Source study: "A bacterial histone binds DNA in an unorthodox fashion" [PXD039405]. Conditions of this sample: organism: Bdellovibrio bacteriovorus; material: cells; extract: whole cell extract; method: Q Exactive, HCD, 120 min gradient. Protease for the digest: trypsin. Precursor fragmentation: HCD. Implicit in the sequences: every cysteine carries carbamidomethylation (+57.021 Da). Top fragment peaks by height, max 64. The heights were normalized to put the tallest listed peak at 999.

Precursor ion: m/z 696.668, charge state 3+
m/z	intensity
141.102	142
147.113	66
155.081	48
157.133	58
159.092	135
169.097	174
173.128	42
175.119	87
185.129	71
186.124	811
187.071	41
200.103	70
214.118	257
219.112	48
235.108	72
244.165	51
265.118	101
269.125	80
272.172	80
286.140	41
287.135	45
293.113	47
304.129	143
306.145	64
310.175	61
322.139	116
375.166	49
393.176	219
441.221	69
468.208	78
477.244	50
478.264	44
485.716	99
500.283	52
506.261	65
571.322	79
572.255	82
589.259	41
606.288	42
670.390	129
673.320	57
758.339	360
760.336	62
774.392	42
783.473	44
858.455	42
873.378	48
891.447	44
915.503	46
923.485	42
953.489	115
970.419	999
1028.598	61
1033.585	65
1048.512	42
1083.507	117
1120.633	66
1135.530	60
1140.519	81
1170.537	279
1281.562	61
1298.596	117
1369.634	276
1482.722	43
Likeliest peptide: NVSSFAIAQSIPDWMHER
Estimated probability: 0.99
Runners-up: nothing close
Elemental formula: C92H138N26O28S
Calculated mass: 2086.9895 Da
Explained intensity: 67%
Bonds covered: 12 of 17
Organism: Bdellovibrio bacteriovorus
Fragment assignments:
y7+: 970.419
a2+: 186.124
y5+: 758.339
y9+: 1170.537
y11+: 1369.634
b2+: 214.118
SSFA internal: 393.176
SSF-H2O internal: 304.129
imm W: 159.092
y8+: 1083.507
y10+: 1298.596
SSF internal: 322.139
y7++: 485.716
y1+: 175.119
y4+: 572.255
SF internal: 235.108
AI internal: 185.129
AQ internal: 200.103
y3+: 441.221
SFA internal: 306.145
y10-NH3+: 1281.562
AI-CO internal: 157.133
FA internal: 219.112
y6+: 873.378
y2-NH3+: 287.135
y12+: 1482.722
b6+: 606.288
b6-NH3+: 589.259